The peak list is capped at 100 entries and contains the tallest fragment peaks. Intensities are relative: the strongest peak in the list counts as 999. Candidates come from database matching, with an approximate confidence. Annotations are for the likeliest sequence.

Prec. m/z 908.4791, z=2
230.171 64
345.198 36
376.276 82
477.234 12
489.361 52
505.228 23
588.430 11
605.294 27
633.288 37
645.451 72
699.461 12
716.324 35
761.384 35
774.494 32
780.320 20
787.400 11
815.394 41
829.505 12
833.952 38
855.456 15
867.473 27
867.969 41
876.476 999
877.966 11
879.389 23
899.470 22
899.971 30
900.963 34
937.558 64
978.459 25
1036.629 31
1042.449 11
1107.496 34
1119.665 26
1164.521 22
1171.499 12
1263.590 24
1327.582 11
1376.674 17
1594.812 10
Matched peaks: y1 = 376.276, y2 = 489.361, y3 = 588.430, y4 = 645.451, y5 = 774.494, y6 = 937.558, y7 = 1036.629, b1 = 345.198, b2 = 505.228, b3 = 633.288, b4 = 780.320, b5 = 879.389, b6 = 1042.449, b7 = 1171.499, b9 = 1327.582, y8-CH4SO = 1119.665, b4-CH4SO = 716.324, b5-CH4SO = 815.394, b6-CH4SO = 978.459, b7-CH4SO = 1107.496, b8-CH4SO = 1164.521, b9-CH4SO = 1263.590, b10-CH4SO = 1376.674, a2 = 477.234, a3 = 605.294, parent-CH4SO++ = 876.476, parent-H2O++ = 899.470, cleaved tag = 230.171, parent-H2O++ M+1 = 899.971
Sequence: (+229.16)-DC(+57.02)QM(+15.99)VYEGVLK(+229.16) (prob. 0.90)
Matched intensity: 89% | Measured neutral mass: 1814.944 Da

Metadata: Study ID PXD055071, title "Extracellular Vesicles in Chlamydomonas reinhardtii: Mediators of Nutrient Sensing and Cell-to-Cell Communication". This one is from Chlamydomonas reinhardtii. Proteins were subjected to digestion with trypsin. Acquired on Orbitrap Fusion with HCD.